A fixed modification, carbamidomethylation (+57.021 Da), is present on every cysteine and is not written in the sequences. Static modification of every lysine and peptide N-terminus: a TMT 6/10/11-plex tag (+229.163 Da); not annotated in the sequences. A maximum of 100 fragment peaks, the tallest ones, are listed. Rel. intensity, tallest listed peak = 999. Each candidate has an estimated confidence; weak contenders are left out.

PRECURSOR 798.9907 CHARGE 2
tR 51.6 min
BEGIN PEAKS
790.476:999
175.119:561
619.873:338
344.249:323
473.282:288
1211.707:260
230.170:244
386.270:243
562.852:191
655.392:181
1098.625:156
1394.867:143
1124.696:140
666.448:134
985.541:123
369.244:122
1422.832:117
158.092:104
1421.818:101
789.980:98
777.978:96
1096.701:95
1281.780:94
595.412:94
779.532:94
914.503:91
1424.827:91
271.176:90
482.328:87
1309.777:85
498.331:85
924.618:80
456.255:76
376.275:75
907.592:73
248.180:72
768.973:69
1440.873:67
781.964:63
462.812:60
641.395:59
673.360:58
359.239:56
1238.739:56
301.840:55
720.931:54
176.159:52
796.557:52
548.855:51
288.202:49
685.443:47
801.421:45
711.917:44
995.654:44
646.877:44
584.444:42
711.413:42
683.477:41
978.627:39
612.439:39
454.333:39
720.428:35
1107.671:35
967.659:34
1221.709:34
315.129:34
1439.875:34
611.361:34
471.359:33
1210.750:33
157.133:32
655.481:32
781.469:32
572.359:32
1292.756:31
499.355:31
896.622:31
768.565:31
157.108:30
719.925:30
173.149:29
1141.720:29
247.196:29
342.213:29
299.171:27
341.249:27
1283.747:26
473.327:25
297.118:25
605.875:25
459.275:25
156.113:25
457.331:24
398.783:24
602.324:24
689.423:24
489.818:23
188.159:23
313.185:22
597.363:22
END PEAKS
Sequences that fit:
- RLLALQAENALR 0.99
Modified residues: only the fixed ones
Molecular formula: C67[13C]4H126N21[15N]O19
Precursor error: -0.4 ppm
Explained intensity: 73%
Neutral mass: 1595.967 Da
Order not shown by the fragments: none
What each peak is: y1-H2O = 157.108 | y1-NH3 = 158.092 | y1 = 175.119 | tag ion = 230.170 | y2-NH3 = 271.176 | y2 = 288.202 | int. AEN-H2O = 297.118 | int. NAL = 299.171 | int. ALQ = 313.185 | int. AEN = 315.129 | y3-NH3 = 342.213 | y3 = 359.239 | b1 = 386.270 | y4-NH3 = 456.255 | b6^2 = 462.812 | a2 = 471.359 | y4 = 473.282 | b2-NH3 = 482.328 | b7-NH3^2 = 489.818 | b7^2 = 498.331 | b2 = 499.355 | b8^2 = 562.852 | a3 = 584.444 | b3-NH3 = 595.412 | y5 = 602.324 | b9-NH3^2 = 611.361 | b3 = 612.439 | b9^2 = 619.873 | b10-NH3^2 = 646.877 | b10^2 = 655.392 | a4 = 655.481 | b4-NH3 = 666.448 | y6 = 673.360 | b4 = 683.477 | a5 = 768.565 | b5-NH3 = 779.532 | precursor-H2O^2 = 789.980 | precursor-NH3^2 = 790.476 | b5 = 796.557 | y7 = 801.421 | a6 = 896.622 | b6-NH3 = 907.592 | y8 = 914.503 | b6 = 924.618 | a7 = 967.659 | b7-NH3 = 978.627 | y9 = 985.541 | b7 = 995.654 | a8 = 1096.701 | y10 = 1098.625 | b8-NH3 = 1107.671 | b8 = 1124.696 | a9 = 1210.750 | y11 = 1211.707 | b9-NH3 = 1221.709 | b9 = 1238.739 | a10 = 1281.780 | b10-NH3 = 1292.756 | b10 = 1309.777

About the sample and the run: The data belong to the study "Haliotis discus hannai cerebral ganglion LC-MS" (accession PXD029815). Origin (species): Haliotis discus hannai. Conditions of this sample: run type: fraction series; material: cerebral ganglion; time of day: 00:00 (group D) and 12:00 (group L) mixed in TMT set. Protein cleavage by trypsin. Tandem mass spectra were obtained on LTQ FT by means of HCD fragmentation.